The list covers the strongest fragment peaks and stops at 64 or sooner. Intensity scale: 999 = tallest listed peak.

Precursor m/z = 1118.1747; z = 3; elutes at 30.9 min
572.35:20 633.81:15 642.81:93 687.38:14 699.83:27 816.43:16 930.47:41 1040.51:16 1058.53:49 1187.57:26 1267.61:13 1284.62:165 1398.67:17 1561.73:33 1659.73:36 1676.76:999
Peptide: EINGSTVDVSLQWC(+57.02)SDAYSDTMLGYANSIR
Chance of being right: 60%
Lower-ranked matches: something unlisted - 40%
Measured neutral mass: 3351.502 Da
Peak annotations: 1676.76 b15; 1659.73 b15-NH3; 1561.73 y14

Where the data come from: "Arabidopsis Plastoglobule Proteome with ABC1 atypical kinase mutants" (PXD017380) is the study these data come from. Origin (species): Arabidopsis thaliana. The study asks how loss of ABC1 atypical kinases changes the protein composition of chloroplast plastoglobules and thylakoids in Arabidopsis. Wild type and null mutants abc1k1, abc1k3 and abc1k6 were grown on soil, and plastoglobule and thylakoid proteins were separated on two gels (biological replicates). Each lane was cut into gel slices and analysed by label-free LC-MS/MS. Experimental condition: strain: Col-0; time: 2.5 weeks growth; medium: soil, 16 hour photoperiod. The digestion used trypsin. The mass spectrometer was Q Exactive.